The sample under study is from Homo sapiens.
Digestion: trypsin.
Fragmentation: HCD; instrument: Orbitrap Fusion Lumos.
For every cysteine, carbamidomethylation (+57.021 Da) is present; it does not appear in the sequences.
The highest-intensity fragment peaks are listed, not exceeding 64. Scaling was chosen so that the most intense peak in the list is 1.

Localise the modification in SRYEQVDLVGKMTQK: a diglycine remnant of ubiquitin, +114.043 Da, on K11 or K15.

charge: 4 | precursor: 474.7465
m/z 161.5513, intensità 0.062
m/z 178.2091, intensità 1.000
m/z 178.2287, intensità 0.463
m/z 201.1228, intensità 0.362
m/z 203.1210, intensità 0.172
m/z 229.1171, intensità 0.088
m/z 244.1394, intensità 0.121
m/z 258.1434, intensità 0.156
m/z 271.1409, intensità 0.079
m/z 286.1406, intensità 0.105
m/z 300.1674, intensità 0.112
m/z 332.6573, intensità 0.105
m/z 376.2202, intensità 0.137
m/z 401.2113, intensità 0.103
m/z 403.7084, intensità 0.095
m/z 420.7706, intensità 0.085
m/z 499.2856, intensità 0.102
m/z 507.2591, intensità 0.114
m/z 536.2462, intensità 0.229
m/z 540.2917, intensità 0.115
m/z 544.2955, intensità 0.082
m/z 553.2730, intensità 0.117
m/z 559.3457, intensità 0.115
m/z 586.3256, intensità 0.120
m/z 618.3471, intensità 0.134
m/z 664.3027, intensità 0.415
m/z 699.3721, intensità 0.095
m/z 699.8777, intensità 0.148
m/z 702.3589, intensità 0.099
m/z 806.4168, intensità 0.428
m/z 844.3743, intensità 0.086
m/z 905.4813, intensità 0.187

Modification at K11 explains y3 at 376.2202 and y4 at 507.2591; modification at K15 does not. K11 is the modified position, so the peptide reads SRYEQVDLVGK[GG]MTQK.

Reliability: very high
Peaks accounted for:
  244.1394 b2
  258.1434 y2-NH3
  332.6573 b5++
  376.2202 y3
  403.7084 y6++
  507.2591 y4
  536.2462 b4
  664.3027 b5
  806.4168 y6
  905.4813 y7